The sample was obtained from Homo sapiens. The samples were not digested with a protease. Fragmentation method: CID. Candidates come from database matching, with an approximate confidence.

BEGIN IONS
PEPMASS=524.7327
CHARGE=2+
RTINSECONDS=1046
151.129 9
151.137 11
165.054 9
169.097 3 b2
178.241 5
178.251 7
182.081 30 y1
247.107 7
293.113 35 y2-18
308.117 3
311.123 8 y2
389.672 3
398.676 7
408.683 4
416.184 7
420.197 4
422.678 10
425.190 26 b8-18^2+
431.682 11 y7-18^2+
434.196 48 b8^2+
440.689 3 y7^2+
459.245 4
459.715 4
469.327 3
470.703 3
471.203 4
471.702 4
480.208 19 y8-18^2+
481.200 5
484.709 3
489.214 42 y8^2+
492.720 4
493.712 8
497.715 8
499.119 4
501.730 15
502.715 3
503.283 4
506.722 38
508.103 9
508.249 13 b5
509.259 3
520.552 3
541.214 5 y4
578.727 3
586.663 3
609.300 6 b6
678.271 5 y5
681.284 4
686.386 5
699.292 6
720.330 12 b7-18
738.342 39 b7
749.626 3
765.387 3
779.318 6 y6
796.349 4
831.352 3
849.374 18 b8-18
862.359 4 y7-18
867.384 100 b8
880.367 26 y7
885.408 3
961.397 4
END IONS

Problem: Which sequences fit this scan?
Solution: APTTHTEEY, firm

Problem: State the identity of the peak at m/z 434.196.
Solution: m/z 434.196: b8^2+, the first 8 residues (APTTHTEE), charge 2+.

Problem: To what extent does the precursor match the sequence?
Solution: Error in ppm: -0.1 (calculated m/z 524.7327).

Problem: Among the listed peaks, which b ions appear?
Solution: b2, b5, b6, b7 and b8.

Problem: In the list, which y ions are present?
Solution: y1, y2, y4, y5, y6, y7 and y8.